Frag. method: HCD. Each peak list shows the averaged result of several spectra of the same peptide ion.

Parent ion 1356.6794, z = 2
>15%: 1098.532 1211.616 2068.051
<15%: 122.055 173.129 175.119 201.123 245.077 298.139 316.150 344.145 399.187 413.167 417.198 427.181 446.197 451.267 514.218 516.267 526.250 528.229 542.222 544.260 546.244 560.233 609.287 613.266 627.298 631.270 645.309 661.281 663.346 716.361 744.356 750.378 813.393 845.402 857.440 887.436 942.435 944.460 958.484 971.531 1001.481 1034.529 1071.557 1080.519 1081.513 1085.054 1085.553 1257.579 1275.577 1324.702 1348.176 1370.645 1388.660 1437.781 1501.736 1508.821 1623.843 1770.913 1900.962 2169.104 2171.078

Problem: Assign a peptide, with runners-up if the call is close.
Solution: SIDEVTPAEFDALLLPGGHSPDYLR
Match confidence: 99%

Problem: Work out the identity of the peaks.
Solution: a2 173.129 | y1 175.119 | b2 201.123 | DE internal 245.077 | b3-18 298.139 | b3 316.150 | DEV internal 344.145 | TPAE internal 399.187 | b4-18 427.181 | y3 451.267 | a5 516.267 | b5-18 526.250 | b5 544.260 | PAEFD internal 560.233 | b6-18 627.298 | PAEFDA internal 631.270 | b6 645.309 | y5 663.346 | y6 750.378 | b8 813.393 | y7 887.436 | b9 942.435 | y8 944.460 | y9 1001.481 | y19^2+ 1034.529 | y10-18 1080.519 | y10-17 1081.513 | y20^2+ 1085.054 | y20^2+ isotope 1085.553 | y10 1098.532 | y11 1211.616 | b12 1275.577 | y12 1324.702 | precursor-17^2+ 1348.176 | b13-18 1370.645 | b13 1388.660 | y13 1437.781 | b14 1501.736 | y14 1508.821 | y15 1623.843 | y16 1770.913 | y19 2068.051 | y20 2169.104

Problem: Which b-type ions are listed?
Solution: b2, b3, b5, b6, b8, b9, b12, b13 and b14.